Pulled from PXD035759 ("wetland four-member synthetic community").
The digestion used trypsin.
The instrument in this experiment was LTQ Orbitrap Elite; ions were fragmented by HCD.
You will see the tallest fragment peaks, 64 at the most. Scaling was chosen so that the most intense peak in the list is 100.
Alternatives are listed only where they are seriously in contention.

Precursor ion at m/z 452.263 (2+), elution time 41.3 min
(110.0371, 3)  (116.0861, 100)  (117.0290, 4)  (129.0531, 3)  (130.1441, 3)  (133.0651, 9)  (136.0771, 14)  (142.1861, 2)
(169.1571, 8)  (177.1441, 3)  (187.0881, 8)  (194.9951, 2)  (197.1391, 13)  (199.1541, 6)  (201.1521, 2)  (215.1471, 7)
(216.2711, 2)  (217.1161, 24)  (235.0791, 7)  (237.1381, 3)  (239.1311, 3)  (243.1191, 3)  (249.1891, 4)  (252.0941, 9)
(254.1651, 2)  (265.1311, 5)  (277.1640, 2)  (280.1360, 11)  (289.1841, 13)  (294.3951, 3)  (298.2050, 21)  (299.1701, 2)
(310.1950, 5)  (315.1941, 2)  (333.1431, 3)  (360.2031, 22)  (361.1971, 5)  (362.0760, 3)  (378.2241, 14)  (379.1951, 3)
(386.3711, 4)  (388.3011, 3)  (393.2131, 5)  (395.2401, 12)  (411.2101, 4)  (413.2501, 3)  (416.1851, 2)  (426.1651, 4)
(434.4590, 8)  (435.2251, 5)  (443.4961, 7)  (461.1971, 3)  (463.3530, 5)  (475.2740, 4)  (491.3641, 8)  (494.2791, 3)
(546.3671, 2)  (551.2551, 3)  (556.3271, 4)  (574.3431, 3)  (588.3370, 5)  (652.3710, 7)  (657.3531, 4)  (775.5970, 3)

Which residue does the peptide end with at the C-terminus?
Proline, P.

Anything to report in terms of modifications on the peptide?
No, there is none to report.

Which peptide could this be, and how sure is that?
* ITYLPVTP (99%)

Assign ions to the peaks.
136.0771 (immonium Y) | 215.1471 (b2) | 217.1161 (y2) | 360.2031 (b3-H2O) | 395.2401 (y4-H2O) | 413.2501 (y4) | 588.3370 (b5)

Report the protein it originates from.
cellulase (Ccel_0379, B8I5U7, Ruminiclostridium cellulolyticum), residues 725 to 732.